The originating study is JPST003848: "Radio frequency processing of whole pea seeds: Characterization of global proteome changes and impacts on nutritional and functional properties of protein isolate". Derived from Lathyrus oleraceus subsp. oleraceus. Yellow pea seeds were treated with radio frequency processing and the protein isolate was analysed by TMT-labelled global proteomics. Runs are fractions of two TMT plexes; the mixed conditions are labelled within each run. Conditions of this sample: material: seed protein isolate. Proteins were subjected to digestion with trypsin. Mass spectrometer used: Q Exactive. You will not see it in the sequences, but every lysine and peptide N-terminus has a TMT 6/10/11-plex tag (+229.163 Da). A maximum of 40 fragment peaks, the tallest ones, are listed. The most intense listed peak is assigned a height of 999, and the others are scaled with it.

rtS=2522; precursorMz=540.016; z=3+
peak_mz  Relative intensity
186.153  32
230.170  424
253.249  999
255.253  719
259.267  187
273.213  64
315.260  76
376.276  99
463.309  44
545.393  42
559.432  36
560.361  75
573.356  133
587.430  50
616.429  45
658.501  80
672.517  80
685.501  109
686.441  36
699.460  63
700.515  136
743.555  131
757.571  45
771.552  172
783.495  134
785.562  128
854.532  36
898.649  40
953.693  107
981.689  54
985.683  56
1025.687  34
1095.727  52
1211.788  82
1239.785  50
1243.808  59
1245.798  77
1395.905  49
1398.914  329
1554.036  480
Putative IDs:
* LKAPLGGM(+15.99)K [fairly confident]
Calculated mass: 1617.0256 Da | Taxon: Pisum sativum | Observed mass: 1617.026 Da
Identified fragments: cleaved tag at 230.17; b3 at 771.55; b2 at 700.52; y6-CH4SO at 783.50; y4-CH4SO at 573.36; a3 at 743.56; a5 at 953.69; y1 at 376.28; y8-CH4SO at 1211.79; a2 at 672.52; a1 at 315.26; b5 at 981.69; b7 at 1095.73; y5-CH4SO at 686.44; y7-CH4SO at 854.53